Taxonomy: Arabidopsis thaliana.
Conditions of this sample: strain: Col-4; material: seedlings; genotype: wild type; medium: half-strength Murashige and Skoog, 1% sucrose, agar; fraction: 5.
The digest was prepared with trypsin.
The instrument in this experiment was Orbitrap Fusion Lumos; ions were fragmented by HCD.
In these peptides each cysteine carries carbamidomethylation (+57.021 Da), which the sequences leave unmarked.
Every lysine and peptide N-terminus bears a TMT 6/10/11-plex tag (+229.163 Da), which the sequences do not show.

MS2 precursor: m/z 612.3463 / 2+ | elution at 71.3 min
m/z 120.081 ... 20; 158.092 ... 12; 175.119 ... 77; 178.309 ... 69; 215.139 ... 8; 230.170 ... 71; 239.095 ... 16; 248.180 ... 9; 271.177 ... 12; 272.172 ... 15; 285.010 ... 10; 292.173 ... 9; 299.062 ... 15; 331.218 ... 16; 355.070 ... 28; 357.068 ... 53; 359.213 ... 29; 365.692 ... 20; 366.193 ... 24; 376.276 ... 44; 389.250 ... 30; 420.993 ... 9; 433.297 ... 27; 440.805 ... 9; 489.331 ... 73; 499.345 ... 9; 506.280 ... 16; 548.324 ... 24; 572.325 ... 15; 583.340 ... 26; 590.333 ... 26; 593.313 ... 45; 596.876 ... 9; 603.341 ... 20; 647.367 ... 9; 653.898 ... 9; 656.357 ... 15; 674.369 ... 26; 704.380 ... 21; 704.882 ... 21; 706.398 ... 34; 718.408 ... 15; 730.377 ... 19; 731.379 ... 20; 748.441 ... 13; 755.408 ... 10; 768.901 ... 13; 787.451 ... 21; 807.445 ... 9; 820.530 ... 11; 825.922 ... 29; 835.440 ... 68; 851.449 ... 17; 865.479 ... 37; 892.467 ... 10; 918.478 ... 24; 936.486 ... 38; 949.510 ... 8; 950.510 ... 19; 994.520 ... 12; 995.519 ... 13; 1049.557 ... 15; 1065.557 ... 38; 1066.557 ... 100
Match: EFSIETIR
Certainty: 85%
Not ruled out: EFSIETLR, probability 15%
PTMs: only the fixed ones
Elemental formula: C52[13C]4H91N12[15N]O17
Monoisotopic mass: 1222.6760 Da
Intensity explained: 36%
Backbone bonds with an ion: 7 of 7
Residues the ladder does not order: none
Interpreted peaks (top candidate):
| m/z | ion |
|---|---|
| 175.119 | y1 |
| 230.170 | tag ion |
| 835.440 | b5 |
| 593.313 | b3 |
| 936.486 | b6 |
| 865.479 | y7 |
| 706.398 | b4 |
| 389.250 | y3 |
| 359.213 | b1 |
| 918.478 | b6-H2O |
| 603.341 | precursor-H2O++ |
| 120.081 | F immonium |
| 506.280 | b2 |
| 331.218 | a1 |
| 718.408 | y6 |
| 271.177 | y2-NH3 |
| 158.092 | y1-NH3 |
| 807.445 | a5 |